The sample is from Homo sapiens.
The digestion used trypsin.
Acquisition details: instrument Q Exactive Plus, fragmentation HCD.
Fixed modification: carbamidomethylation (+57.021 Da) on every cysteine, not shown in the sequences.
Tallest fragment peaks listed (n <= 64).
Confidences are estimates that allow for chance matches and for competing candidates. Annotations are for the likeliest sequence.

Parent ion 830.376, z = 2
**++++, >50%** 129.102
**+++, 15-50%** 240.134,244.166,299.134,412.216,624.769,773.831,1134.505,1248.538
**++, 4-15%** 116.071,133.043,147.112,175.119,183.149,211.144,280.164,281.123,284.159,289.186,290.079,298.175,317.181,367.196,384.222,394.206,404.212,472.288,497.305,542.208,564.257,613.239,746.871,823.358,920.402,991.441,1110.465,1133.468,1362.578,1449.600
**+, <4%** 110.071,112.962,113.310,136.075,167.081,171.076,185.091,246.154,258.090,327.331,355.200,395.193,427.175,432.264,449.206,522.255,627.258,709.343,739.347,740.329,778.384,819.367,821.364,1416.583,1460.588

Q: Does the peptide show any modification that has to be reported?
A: Nope.

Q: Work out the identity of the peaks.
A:
1248.538: y11
412.216: b4
299.134: int. PSN
244.166: y2
773.831: y14^2
624.769: y11^2
183.149: a2
384.222: a4
211.144: b2
281.123: int. PSN-18
116.071: y1
1133.468: y10-18
133.043: imm. C(cam)
394.206: b4-18
280.164: b3-18
991.441: y9
920.402: y8
298.175: b3
1449.600: y13
1362.578: y12
821.364: parent-18^2
740.329: b7
819.367: y7
1416.583: b13
395.193: b4-17
355.200: y3-18

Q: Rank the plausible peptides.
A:
#1 LPSNPCATTNACEKP (99%)

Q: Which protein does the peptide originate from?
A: Keratin, type I cuticular Ha3-II (KRT33B, Q14525), residues 367 to 381.

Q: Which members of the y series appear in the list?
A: y1, y2, y7, y8, y9, y11, y12, y13 and y14.